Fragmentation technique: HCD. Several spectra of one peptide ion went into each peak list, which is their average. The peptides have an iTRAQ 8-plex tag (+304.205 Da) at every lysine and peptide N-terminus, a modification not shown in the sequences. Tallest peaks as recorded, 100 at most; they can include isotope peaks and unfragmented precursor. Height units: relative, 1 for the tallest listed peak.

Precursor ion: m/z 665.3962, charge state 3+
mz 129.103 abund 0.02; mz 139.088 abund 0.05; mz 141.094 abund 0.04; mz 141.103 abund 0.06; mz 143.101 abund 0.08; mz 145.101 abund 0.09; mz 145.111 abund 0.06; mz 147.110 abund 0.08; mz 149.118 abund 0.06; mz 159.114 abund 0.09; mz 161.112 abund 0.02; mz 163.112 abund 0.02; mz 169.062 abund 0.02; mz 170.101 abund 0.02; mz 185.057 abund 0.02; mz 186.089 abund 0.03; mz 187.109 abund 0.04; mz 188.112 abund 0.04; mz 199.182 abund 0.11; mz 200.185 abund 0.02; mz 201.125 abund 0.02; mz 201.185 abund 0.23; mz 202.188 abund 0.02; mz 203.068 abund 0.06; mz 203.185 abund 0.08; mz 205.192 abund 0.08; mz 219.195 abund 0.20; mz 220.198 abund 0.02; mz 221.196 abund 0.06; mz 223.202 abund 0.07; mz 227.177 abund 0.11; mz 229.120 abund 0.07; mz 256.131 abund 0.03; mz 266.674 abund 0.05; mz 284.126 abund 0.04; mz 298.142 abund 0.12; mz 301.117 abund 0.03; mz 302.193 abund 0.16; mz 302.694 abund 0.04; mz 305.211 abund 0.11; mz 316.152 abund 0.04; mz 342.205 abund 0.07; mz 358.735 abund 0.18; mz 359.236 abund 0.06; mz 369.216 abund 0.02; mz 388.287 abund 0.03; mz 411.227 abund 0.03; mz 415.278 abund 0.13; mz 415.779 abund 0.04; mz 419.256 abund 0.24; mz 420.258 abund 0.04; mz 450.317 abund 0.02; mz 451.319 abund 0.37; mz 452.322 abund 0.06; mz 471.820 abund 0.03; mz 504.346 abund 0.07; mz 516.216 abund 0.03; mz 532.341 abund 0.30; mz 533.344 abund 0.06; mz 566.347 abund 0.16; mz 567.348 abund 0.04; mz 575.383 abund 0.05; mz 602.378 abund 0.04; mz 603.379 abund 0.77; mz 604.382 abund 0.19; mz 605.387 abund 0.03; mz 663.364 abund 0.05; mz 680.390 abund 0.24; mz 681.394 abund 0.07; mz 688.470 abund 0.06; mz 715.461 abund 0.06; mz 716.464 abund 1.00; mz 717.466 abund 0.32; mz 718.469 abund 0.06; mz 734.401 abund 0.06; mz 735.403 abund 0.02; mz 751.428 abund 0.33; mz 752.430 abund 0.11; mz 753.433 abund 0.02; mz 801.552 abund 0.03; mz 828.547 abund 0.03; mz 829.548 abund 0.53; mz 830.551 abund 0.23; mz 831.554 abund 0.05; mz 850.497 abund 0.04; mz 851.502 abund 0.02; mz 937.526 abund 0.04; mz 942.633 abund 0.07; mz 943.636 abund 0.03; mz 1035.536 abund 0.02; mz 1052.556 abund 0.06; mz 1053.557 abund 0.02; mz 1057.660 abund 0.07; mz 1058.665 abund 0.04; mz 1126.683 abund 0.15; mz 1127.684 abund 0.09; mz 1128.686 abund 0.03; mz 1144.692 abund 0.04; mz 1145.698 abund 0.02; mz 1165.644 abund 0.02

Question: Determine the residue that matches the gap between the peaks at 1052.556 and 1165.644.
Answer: Gap 113.088: leucine or isoleucine (L/I), residue mass 113.084.

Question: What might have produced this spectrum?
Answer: NLALLLDSVANDK [0.99]

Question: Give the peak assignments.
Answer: int(SV-CO) 159.114; int(DS-H2O) 185.057; int(AN) 186.089; int(SV) 187.109; int(LL-CO) 199.182; int(LL-CO) iso1 200.185; int(LD-CO) 201.125; int(DS) 203.068; int(LL) 227.177; int(LD) 229.120; int(LDS-H2O) 298.142; int(AND) 301.117; cleaved tag 305.211; int(LDS) 316.152; int(LLD) 342.205; b(1) 419.256; b(1) iso1 420.258; y(1) 451.319; y(1) iso1 452.322; a(2) 504.346; b(2) 532.341; b(2) iso1 533.344; y(2) 566.347; y(2) iso1 567.348; a(3) 575.383; b(3) 603.379; b(3) iso1 604.382; b(3) iso2 605.387; y(3)-NH3 663.364; y(3) 680.390; y(3) iso1 681.394; a(4) 688.470; b(4) 716.464; b(4) iso1 717.466; b(4) iso2 718.469; y(4)-NH3 734.401; y(4)-NH3 iso1 735.403; y(4) 751.428; y(4) iso1 752.430; y(4) iso2 753.433; a(5) 801.552; b(5) 829.548; b(5) iso1 830.551; b(5) iso2 831.554; y(5) 850.497; y(5) iso1 851.502; y(6) 937.526; b(6) 942.633; b(6) iso1 943.636; y(7)-NH3 1035.536; y(7) 1052.556; y(7) iso1 1053.557; b(7) 1057.660; b(7) iso1 1058.665; b(8)-H2O 1126.683; b(8)-H2O iso1 1127.684; b(8)-H2O iso2 1128.686; b(8) 1144.692; b(8) iso1 1145.698; y(8) 1165.644

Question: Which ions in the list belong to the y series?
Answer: y1, y2, y3, y4, y5, y6, y7 and y8.

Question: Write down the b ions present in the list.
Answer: b1, b2, b3, b4, b5, b6, b7 and b8.

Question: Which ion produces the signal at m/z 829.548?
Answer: m/z 829.548 = b(5); the first 5 residues (NLALL), charge 1+.

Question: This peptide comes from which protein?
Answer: Cytosol non-specific dipeptidase (pepD, P15288), residues 297 to 309.